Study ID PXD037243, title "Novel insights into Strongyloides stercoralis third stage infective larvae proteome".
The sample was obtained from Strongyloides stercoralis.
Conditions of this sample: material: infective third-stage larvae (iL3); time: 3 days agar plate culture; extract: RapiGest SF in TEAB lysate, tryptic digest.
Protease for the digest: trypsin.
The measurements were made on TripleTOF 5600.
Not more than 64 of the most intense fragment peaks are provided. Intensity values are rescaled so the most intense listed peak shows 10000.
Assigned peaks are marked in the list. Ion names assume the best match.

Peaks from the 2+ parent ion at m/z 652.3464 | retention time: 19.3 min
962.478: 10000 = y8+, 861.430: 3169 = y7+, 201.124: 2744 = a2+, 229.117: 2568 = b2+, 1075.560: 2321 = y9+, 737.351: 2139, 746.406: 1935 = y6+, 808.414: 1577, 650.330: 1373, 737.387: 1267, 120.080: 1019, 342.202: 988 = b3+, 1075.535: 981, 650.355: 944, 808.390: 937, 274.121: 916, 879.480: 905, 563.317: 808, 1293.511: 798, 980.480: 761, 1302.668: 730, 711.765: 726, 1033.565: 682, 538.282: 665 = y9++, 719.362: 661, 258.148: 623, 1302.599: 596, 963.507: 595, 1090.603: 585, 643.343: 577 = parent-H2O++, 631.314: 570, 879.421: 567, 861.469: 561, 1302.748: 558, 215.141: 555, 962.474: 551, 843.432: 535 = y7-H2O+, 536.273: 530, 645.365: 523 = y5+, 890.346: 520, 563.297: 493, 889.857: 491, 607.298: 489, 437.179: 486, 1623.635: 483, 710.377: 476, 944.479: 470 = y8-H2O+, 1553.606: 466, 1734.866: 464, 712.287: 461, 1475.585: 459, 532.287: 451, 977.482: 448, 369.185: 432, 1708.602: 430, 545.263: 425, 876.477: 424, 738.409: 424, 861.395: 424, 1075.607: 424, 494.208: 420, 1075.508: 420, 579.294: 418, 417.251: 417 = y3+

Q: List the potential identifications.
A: DIITDTLDELR (almost certain, 99%)

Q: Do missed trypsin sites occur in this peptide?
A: There are none.

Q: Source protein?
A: Calponin-homology (CH) domain-containing protein (A0AAF5CZ96), residues 15238 to 15248; the same sequence is also encoded elsewhere (other genes: 2).

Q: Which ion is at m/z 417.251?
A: Peak at m/z 417.251, assigned y3+: the last 3 residues (ELR), charge 1+.

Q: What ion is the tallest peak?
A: The peak at m/z 962.478 is the ion y8+, which here means the last 8 residues (TDTLDELR), charge 1+.